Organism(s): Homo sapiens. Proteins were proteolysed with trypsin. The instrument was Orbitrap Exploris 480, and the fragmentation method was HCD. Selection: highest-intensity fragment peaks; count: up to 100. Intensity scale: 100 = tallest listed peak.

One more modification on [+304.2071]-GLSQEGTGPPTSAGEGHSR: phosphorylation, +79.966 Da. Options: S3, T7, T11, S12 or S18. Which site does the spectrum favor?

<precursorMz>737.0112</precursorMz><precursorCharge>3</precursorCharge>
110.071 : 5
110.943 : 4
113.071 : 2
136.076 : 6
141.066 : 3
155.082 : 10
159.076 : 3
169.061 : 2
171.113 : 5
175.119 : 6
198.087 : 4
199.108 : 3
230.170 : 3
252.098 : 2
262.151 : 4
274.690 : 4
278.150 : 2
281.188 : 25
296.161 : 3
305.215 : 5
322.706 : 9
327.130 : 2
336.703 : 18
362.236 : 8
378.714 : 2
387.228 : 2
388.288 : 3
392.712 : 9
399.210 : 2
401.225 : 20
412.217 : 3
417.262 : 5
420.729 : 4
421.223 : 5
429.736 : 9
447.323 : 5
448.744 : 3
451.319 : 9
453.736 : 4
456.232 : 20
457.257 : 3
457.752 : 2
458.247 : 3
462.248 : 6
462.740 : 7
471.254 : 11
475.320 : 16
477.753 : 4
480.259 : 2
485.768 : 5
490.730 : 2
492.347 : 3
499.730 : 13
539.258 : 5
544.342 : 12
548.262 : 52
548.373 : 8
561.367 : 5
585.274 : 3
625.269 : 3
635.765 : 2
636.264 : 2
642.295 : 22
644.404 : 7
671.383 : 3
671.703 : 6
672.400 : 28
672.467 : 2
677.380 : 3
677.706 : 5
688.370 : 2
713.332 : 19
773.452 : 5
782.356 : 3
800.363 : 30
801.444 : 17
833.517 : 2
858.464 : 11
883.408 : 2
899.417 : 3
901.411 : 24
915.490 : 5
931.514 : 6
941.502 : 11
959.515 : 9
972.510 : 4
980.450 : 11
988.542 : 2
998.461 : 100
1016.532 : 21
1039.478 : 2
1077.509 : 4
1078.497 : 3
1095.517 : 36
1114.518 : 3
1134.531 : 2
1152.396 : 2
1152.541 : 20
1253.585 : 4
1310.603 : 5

There is a fit between b5+ at 899.417, y13+ at 1253.585 and y14+ at 1310.603 and S3, and none between b5+ at 899.417, y13+ at 1253.585 and y14+ at 1310.603 and T7. The site that agrees with y11++ at 548.262, y10+ at 998.461 and y11+ at 1095.517 is S3 and not T11. y11++ at 548.262, y10+ at 998.461 and y11+ at 1095.517: consistent with S3, not with S12. The peptide is [+304.2071]-GLS[+79.9663]QEGTGPPTSAGEGHSR; the site is S3.

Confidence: 99%
Peak annotations:
m/z 175.119: y1+
m/z 262.151: y2+
m/z 399.210: y3+
m/z 456.232: y4+
m/z 585.274: y5+
m/z 642.295: y6+
m/z 713.332: y7+
m/z 800.363: y8+
m/z 901.411: y9+
m/z 998.461: y10+
m/z 1095.517: y11+
m/z 548.262: y11++
m/z 1152.541: y12+
m/z 1253.585: y13+
m/z 1310.603: y14+
m/z 362.236: b1+
m/z 475.320: b2+
m/z 899.417: b5+
m/z 1114.518: b8+
m/z 625.269: y6-NH3+
m/z 782.356: y8-H2O+
m/z 883.408: y9-H2O+
m/z 980.450: y10-H2O+
m/z 490.730: y10-H2O++
m/z 1077.509: y11-H2O+
m/z 1078.497: y11-NH3+
m/z 539.258: y11-H2O++
m/z 1134.531: y12-H2O+
m/z 544.342: b3-H3PO4+
m/z 672.400: b4-H3PO4+
m/z 801.444: b5-H3PO4+
m/z 858.464: b6-H3PO4+
m/z 959.515: b7-H3PO4+
m/z 1039.478: b7-H2O+
m/z 1016.532: b8-H3PO4+
m/z 447.323: a2+
m/z 141.066: internal-GT-H2O
m/z 155.082: internal-GP
m/z 159.076: internal-GT
m/z 171.113: internal-PT-CO
m/z 199.108: internal-PT
m/z 278.150: internal-PPT-H2O
m/z 296.161: internal-PPT
m/z 110.071: imm H
m/z 305.215: whole tag